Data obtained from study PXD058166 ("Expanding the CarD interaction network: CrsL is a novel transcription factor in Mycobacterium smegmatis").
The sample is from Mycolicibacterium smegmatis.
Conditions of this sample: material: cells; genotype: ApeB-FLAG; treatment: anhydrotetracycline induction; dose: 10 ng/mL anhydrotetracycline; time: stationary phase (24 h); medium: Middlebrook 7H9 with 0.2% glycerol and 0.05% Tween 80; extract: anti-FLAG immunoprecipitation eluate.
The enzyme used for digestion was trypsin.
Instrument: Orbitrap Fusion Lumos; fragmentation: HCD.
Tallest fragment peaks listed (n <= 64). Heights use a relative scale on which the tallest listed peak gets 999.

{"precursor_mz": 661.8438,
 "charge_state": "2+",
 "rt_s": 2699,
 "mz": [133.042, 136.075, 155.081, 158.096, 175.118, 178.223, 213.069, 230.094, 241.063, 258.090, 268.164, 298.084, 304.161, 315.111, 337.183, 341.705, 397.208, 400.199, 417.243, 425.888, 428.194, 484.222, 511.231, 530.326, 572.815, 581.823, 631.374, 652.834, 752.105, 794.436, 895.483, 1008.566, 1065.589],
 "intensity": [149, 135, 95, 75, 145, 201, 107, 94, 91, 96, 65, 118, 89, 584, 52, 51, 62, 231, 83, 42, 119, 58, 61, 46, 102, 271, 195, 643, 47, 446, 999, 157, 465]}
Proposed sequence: C[Carbamidomethyl]PGLTYTLLER
Match confidence: 99%
Mods: carbamidomethylation on C1
Elemental formula: C58H95N15O18S
Precursor mass error: +2.3 ppm
Backbone bonds with an ion: 10 of 10
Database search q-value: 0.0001
From protein: Flavin-binding monooxygenase (MSMEI_1992, I7FI54)
Observed mass: 1321.673 Da
Peak annotations:
ion	m/z
y1	175.118
y2	304.161
y3	417.243
y4	530.326
y5	631.374
y6	794.436
y7	895.483
y8	1008.566
y9	1065.589
y10²⁺	581.823
b2	258.090
b3	315.111
b4	428.194
y10-H2O²⁺	572.815
b5-H2O	511.231
a1	133.042
a2	230.094
a4	400.199
parent-H2O²⁺	652.834
internal-PG	155.081
internal-PGL	268.164
imm(Y)	136.075